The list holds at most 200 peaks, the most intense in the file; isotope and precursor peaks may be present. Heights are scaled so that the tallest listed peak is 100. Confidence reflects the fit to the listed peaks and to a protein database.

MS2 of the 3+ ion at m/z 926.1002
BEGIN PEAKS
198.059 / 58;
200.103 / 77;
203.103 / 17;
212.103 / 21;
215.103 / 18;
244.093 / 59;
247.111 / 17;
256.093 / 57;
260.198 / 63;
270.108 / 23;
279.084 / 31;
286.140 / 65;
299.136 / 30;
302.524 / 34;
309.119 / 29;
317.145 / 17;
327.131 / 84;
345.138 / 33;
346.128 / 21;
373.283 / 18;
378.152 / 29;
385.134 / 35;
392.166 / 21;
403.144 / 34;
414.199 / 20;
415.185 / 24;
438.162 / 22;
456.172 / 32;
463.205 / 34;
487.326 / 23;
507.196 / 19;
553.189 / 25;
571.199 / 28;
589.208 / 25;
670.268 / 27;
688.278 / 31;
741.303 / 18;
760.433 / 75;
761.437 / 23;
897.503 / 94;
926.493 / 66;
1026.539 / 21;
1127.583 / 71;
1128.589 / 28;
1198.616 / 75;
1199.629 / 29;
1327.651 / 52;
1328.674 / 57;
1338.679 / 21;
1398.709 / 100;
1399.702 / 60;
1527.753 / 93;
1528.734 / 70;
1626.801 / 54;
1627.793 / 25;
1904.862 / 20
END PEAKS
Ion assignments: 260.198 is y2, 373.283 is y3, 487.326 is y4, 760.433 is y6, 897.503 is y7, 1026.539 is y8, 1127.583 is y9, 1198.616 is y10, 1327.651 is y11, 1398.709 is y12, 1527.753 is y13, 1626.801 is y14, 1904.862 is y16, 244.093 is b3, 345.138 is b4, 589.208 is b6, 688.278 is b7, 327.131 is b4-18, 456.172 is b5-18, 571.199 is b6-18, 670.268 is b7-18, 741.303 is b8-18, 317.145 is a4, 215.103 is internal DV, 279.084 is internal M[Oxidation]M, 286.140 is internal DVA, 378.152 is internal M[Oxidation]MV, 392.166 is internal IM[Oxidation]M, 403.144 is internal DGTE, 415.185 is internal EDVA, 463.205 is internal AIM[Oxidation]M, 507.196 is internal M[Oxidation]MVE, 761.437 is y6 M+1, 1128.589 is y9 M+1, 1199.629 is y10 M+1, 1399.702 is y12 M+1, 1627.793 is y14 M+1
Likeliest peptide: ADGTEDVAIM[Oxidation]MVEAEATEHSWNLIK - about even, 60%; else ADGTEDVAIMM[Oxidation]VEAEATEHSWNLIK - about even, 40%
The site of the modification is ambiguous.
Observed mass: 2775.279 Da

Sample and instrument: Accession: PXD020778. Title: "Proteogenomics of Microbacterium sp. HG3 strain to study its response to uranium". Organism(s): Microbacterium sp. Experimental condition: strain: HG3. The digesting enzyme was trypsin. What were the spectra measured on? Q Exactive HF.